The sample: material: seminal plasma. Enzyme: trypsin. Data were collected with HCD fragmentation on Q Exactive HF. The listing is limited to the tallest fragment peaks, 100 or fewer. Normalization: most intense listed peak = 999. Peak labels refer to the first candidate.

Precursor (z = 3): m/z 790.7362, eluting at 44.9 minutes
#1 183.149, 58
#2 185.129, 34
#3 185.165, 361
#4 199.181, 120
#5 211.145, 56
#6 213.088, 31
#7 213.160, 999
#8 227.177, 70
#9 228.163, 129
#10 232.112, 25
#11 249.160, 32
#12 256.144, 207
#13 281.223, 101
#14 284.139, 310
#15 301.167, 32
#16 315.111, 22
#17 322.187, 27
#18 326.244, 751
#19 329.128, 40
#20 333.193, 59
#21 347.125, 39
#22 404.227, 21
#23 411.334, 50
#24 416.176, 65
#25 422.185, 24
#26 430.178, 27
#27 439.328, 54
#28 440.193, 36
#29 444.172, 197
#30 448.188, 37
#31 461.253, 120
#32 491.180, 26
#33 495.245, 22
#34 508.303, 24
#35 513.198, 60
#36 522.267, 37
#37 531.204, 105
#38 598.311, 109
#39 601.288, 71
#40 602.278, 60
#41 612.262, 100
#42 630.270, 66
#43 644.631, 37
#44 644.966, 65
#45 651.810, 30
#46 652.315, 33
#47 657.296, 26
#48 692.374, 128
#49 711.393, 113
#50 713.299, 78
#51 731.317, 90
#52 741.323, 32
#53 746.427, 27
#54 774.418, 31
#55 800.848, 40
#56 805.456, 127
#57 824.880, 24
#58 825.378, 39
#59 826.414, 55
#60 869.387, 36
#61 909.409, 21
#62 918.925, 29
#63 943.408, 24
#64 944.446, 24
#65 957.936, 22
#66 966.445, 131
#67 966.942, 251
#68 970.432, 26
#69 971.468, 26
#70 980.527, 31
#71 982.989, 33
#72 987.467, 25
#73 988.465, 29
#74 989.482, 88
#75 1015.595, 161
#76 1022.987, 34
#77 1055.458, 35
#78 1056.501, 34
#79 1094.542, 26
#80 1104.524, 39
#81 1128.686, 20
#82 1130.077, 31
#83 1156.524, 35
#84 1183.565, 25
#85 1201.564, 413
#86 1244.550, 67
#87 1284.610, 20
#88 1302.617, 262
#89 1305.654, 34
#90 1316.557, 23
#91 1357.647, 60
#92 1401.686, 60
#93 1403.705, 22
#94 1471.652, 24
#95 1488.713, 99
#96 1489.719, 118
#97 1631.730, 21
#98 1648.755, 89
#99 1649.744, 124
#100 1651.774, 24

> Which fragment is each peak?
y2 +WK = 333.19, y3 +A = 404.23, y4 +G = 461.25, y5 +H = 598.31, y6 +L = 711.39, y7 +D = 826.41, y8 +Y = 989.48, y8^2+ = 495.25, y9 +D = 1104.52, y10 +P = 1201.56, y10^2+ = 601.29, y11 +T = 1302.62, y11^2+ = 651.81, y12 +V = 1401.69, y13 +S = 1488.71, y14 +C[+57.0215] = 1648.76, y14^2+ = 824.88, y16^2+ +PW = 966.45, y17^2+ +I = 1022.99, b2 +VL = 213.16, b3 +L = 326.24, b4 +I = 439.33, y8-H2O = 971.47, y10-H2O = 1183.57, y11-H2O = 1284.61, y14-NH3 = 1631.73, y15-NH3^2+ = 909.41, y16-NH3^2+ = 957.94, a2 = 185.17, a4 = 411.33, int(IP-CO) = 183.15, int(LL-CO) = 199.18, int(IP) = 211.15, int(PD) = 213.09, int(LL) = 227.18, int(PW-CO) = 256.14, int(PW) = 284.14, int(PWC[+57.0215]) = 444.17, int(C[+57.0215]SVT) = 448.19, int(PDYD) = 491.18, int(PWC[+57.0215]S) = 531.20, int(PWC[+57.0215]SV) = 630.27, int(PWC[+57.0215]SVT) = 731.32, int(PDYDLH) = 741.32, y11^2+ isotope = 652.32, y14^2+ isotope = 825.38, y16^2+ isotope = 966.94, y13 isotope = 1489.72, y14 isotope = 1649.74

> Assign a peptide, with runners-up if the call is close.
VLLIPWC[+57.0215]SVTPDYDLHGAWK
Probability: 99%

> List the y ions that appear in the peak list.
y2, y3, y4, y5, y6, y7, y8, y9, y10, y11, y12, y13, y14, y16 and y17.

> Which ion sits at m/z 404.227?
The ion y3 accounts for m/z 404.227: the last 3 residues (AWK), charge 1+.

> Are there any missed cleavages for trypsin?
Zero missed sites.